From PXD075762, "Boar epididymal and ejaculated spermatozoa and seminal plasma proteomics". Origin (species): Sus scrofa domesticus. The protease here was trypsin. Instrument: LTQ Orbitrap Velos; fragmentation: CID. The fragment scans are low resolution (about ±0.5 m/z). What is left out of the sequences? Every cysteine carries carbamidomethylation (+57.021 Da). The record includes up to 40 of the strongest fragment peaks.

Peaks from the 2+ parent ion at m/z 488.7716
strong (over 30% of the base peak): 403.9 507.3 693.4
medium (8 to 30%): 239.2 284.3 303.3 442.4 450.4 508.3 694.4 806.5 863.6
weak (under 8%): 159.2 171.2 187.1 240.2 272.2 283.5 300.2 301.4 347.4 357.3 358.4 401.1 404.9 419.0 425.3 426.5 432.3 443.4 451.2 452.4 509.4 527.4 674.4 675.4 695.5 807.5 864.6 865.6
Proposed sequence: IGLWGFGAR (0.99)
Molecular formula: C47H69N13O10 | Theoretical neutral mass: 975.5290 Da | Error: -0.4 ppm | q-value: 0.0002 | Order taken from the database: G7-R9
Peak assignments: imm W 159.2, b2 171.2, b3 284.3, y3 303.3, y6^2 347.4, y7^2 403.9, a4 442.4, y4 450.4, y4+i 451.2, y5 507.3, y5+i 508.3, b5 527.4, b6 674.4, y6 693.4, y6+i 694.4, y7 806.5, y7+i 807.5, y8 863.6, y8+i 864.6